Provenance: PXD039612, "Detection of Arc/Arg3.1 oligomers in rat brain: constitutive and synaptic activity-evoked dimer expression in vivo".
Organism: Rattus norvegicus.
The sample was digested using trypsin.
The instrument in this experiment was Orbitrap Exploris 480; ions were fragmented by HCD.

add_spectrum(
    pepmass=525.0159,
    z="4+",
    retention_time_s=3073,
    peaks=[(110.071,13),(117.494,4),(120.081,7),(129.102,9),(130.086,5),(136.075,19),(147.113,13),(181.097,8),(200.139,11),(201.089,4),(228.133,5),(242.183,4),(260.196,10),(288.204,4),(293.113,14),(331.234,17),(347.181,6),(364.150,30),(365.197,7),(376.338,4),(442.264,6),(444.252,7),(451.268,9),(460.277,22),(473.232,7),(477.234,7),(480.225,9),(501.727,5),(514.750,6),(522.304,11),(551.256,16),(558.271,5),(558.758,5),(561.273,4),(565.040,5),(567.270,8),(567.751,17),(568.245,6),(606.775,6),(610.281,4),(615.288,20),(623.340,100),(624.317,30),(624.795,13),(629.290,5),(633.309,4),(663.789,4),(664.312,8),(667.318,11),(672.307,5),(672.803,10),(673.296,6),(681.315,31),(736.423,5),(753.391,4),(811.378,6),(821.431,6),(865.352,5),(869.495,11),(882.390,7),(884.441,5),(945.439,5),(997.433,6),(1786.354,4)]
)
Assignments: 110.071 [Imm-H] | 129.102 [y1-H2O] | 130.086 [y1-NH3] | 136.075 [Imm-Y] | 147.113 [y1] | 200.139 [a2] | 228.133 [b2] | 260.196 [y2] | 293.113 [internal-YE] | 331.234 [y3] | 347.181 [b3-H2O] | 364.150 [internal-YEA] | 365.197 [b3] | 442.264 [y4-H2O] | 460.277 [y4] | 473.232 [b9²⁺] | 477.234 [internal-IYEA] | 480.225 [b4] | 514.750 [b10-H2O²⁺] | 551.256 [b5] | 558.271 [b11-H2O²⁺] | 558.758 [b11-NH3²⁺] | 567.270 [b11²⁺] | 615.288 [b12-H2O²⁺] | 623.340 [y5] | 672.307 [b13-H2O²⁺] | 672.803 [b13-NH3²⁺] | 681.315 [b13²⁺] | 736.423 [y6] | 945.439 [b9]
Likeliest peptide: NLHDALSGHTSNNIYEAIK (near certain, 99%)
Mods: none
Elemental formula: C90H141N27O31
Theoretical neutral mass: 2096.0287 Da
Mass error: +2.8 ppm
Share of listed intensity explained: 63%
Bond coverage: 12 of 18
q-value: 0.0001
Order taken from the database: N1-L2, L6-H9, T10-S11